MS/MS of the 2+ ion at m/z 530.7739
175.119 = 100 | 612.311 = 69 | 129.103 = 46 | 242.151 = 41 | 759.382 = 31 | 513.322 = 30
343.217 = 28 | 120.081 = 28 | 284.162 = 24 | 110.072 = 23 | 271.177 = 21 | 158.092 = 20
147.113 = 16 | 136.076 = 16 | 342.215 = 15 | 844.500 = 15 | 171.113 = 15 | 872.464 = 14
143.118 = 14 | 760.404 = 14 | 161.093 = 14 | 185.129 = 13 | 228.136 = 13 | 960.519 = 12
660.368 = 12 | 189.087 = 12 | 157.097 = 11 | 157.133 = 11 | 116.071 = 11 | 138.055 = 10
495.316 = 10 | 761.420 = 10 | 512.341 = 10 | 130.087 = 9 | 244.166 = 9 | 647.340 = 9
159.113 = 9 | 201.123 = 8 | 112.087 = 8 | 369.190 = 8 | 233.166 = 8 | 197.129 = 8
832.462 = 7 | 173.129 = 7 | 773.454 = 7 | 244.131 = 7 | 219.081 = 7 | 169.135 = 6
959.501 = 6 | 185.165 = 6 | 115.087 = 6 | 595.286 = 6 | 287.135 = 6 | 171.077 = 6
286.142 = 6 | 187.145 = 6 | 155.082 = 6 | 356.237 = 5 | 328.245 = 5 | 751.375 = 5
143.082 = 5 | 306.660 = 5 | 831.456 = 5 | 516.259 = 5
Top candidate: TSLFPRDPQ, near certain, 98%
PTMs: none
Elemental formula: C47H73N13O15
Ions assigned:
mz,ion
244.131,y2
612.311,y5
306.660,y5^2
759.382,y6
872.464,y7
959.501,y8
189.087,b2
595.286,y5-NH3
171.077,b2-H2O
284.162,b3-H2O
161.093,a2
369.190,internal PRD
516.259,internal FPRD
112.087,immonium R-NH3
120.081,immonium F

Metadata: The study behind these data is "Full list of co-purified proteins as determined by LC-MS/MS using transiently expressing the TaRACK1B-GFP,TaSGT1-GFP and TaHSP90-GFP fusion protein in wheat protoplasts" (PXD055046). Species: Triticum aestivum. Conditions of this sample: material: protoplasts; genotype: transient expression of TaSGT1-GFP; treatment: bait TaSGT1-GFP; time: 16 h after transfection; extract: immunoprecipitation eluate. Proteins were digested with trypsin. Peptides were fragmented with HCD.